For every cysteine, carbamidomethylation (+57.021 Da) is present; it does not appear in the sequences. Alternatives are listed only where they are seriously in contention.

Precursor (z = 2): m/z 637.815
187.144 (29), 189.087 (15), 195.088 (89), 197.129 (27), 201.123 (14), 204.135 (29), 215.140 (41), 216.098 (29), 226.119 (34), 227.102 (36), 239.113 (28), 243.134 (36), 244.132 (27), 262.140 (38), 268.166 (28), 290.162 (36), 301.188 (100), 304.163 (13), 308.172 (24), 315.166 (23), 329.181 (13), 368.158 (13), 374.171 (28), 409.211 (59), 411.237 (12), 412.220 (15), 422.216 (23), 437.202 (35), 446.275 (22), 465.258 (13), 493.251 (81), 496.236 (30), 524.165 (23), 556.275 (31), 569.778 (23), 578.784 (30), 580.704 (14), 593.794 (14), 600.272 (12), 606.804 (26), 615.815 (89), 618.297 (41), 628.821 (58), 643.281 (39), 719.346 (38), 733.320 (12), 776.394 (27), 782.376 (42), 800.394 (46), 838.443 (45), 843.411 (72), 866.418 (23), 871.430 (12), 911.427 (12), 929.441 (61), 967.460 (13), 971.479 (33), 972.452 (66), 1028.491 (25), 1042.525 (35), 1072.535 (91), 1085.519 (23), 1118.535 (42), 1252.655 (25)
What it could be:
  HGINAPEFFDK - 0.99
PTMs: none | Elemental formula: C59H83N15O17 | Monoisotopic mass: 1273.6091 Da | Share of listed intensity explained: 26% | Bonds covered: 7 of 10 | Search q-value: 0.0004 | Observed mass: 1273.615 Da | Order not fixed by the main ion series: H1-G2, P6-E7, D10-K11
Marked peaks: y2 at 262.14, y3 at 409.21, y4 at 556.28, y6 at 782.38, y8 at 967.46, b2 at 195.09, b3 at 308.17, b4 at 422.22, b5 at 493.25, b7 at 719.35, b8 at 866.42, y2-18 at 244.13, b3-18 at 290.16, a5 at 465.26, int(PEF) at 374.17

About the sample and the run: The proteins were cleaved with trypsin. MS/MS on Q Exactive, fragmentation by HCD.